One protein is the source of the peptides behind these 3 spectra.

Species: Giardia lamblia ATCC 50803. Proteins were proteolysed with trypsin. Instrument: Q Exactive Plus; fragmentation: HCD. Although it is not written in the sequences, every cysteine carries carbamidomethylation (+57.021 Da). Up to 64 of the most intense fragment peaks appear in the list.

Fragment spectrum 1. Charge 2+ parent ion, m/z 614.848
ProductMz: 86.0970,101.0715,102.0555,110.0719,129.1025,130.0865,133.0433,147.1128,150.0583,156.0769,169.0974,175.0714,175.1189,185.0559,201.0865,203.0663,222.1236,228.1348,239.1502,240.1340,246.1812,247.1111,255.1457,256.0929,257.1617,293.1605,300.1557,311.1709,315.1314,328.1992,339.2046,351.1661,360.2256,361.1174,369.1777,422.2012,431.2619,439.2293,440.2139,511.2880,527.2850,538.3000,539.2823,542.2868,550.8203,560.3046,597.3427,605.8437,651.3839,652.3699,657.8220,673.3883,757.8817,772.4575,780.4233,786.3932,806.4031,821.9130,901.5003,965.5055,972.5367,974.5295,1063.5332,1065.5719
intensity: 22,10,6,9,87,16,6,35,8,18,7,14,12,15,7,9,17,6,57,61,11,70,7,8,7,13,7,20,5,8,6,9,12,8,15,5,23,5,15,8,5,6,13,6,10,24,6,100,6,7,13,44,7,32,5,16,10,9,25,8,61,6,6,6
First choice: QKAEVIEANVK
Posterior probability: 99%
Interpreted peaks: immonium L/I (86.0970); a1 (101.0715); immonium E (102.0555); y1-18 (129.1025); y1-17 (130.0865); y1 (147.1128); internal-AE (201.0865); b2-18 (239.1502); b2-17 (240.1340); y2 (246.1812); b2 (257.1617); internal-AEV (300.1557); b3-17 (311.1709); internal-EAN (315.1314); b3 (328.1992); y3 (360.2256); y4 (431.2619); b4-18 (439.2293); b4-17 (440.2139); b5-18 (538.3000); b5-17 (539.2823); y10(2+) (550.8203); y5 (560.3046); prec-18(2+) (605.8437); b6-18 (651.3839); b6-17 (652.3699); y6 (673.3883); y7 (772.4575); b7-18 (780.4233); y8 (901.5003); b9-18 (965.5055); y9 (972.5367)

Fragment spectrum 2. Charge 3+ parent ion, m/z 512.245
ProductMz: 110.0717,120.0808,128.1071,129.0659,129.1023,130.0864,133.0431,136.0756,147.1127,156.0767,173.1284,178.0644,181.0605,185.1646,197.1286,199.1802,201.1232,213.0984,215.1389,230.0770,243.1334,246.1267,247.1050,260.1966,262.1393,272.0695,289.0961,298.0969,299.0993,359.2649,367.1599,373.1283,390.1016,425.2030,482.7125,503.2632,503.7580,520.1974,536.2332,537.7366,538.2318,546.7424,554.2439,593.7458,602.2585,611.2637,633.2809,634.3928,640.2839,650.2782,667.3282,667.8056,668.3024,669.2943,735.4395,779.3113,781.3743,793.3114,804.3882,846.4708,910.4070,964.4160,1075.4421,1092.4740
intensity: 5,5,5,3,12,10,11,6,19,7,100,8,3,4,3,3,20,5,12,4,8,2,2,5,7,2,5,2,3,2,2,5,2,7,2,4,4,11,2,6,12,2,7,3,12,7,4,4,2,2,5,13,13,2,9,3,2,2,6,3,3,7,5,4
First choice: SIIEQCHIEYDK
Posterior probability: 99%
Interpreted peaks: immonium H (110.0717); y1-18 (129.1023); y1-17 (130.0864); immonium C(cam) (133.0431); immonium Y (136.0756); y1 (147.1127); a2 (173.1284); b2 (201.1232); internal-IE-28 (215.1389); internal-IE (243.1334); y2 (262.1393); internal-QC (289.0961); internal-CH (298.0969); y3 (425.2030); y7(2+) (482.7125); y4-18 (536.2332); y8-18(2+) (537.7366); y8-17(2+) (538.2318); y8(2+) (546.7424); y4 (554.2439); y9-18(2+) (602.2585); y9(2+) (611.2637); y5 (667.3282); y10(2+) (667.8056); y10(2+) 13C (668.3024); y6 (804.3882); y7 (964.4160); y8-17 (1075.4421); y8 (1092.4740)

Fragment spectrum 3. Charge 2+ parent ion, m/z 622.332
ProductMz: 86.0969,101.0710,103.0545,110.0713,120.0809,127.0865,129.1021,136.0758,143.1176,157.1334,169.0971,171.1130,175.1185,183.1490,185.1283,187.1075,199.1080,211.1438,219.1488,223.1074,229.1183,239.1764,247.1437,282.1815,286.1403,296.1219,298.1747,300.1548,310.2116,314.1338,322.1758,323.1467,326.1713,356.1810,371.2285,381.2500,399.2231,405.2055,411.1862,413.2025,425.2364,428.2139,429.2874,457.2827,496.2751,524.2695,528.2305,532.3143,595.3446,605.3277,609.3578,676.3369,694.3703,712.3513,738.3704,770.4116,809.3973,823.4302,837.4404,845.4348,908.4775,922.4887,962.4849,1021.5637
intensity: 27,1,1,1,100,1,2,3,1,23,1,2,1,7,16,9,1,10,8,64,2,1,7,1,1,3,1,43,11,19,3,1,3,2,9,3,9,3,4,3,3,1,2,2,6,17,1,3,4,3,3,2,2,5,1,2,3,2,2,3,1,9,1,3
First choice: AIDVPTDPIVFG
Posterior probability: 99%
Interpreted peaks: immonium L/I (86.0969); immonium F (120.0809); a2 (157.1334); internal-PT-28 (171.1130); internal-PI-28 (183.1490); b2 (185.1283); internal-PT (199.1080); internal-PI (211.1438); internal-VF-28 (219.1488); y2 (223.1074); internal-ID (229.1183); internal-VF (247.1437); internal-PTD-18 (296.1219); internal-VPT (298.1747); b3 (300.1548); internal-PIV (310.2116); internal-PTD (314.1338); y3 (322.1758); internal-DPI (326.1713); a4 (371.2285); b4 (399.2231); internal-PTDP (411.1862); internal-DVPT (413.2025); internal-IDVP (425.2364); internal-PIVF (457.2827); b5 (496.2751); internal-PTDPI (524.2695); y5 (532.3143); b7 (712.3513); b8 (809.3973); y8 (845.4348); b9 (922.4887); b10 (1021.5637)

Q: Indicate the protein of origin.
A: pyruvate dehydrogenase (NADP(+)) (GL50803_00114609, E2RTZ1, Giardia intestinalis).

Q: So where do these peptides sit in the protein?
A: QKAEVIEANVK (619-629), SIIEQCHIEYDK (636-647), AIDVPTDPIVFG (1242-1253).

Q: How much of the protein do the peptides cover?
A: Sequence coverage is 3% (35 of 1253 residues).